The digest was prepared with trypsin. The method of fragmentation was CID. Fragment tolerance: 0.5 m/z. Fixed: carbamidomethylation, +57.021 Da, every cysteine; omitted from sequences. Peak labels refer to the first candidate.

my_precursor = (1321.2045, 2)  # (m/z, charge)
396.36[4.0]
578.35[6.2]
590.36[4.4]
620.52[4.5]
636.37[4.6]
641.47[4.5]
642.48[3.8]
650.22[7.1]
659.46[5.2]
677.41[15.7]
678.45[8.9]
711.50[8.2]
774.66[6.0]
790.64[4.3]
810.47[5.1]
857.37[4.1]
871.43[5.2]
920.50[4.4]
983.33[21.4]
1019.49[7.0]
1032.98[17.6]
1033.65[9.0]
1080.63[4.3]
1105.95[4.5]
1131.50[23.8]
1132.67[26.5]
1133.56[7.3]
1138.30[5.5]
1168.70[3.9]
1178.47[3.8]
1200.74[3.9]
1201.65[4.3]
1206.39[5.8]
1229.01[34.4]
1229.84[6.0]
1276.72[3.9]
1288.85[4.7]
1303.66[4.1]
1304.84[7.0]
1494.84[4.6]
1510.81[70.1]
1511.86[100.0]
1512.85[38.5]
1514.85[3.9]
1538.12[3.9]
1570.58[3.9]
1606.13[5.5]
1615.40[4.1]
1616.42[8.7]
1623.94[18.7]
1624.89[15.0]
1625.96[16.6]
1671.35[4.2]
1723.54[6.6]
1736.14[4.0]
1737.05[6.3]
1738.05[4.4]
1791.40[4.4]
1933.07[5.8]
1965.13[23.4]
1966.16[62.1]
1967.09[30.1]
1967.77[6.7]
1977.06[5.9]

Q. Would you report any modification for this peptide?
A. Yes, it has a heavy SILAC label on K25.

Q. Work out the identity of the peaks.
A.
- 396.36: y4
- 711.50: y7
- 810.47: y8
- 1510.81: y15
- 1623.94: y16
- 1737.05: y17
- 1965.13: y19
- 983.33: y19++
- 1032.98: y20++
- 578.35: b5
- 677.41: b6
- 920.50: y9-H2O
- 659.46: b6-H2O
- 1200.74: a11
- 678.45: b6 M+1
- 1624.89: y16 M+1
- 1738.05: y17 M+1

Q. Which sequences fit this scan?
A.
* VSPFFVPMLIPDMATGQVSIDLGAK(+8) 99%

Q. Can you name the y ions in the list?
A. y4, y7, y8, y15, y16, y17, y19 and y20.

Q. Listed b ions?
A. b5 and b6.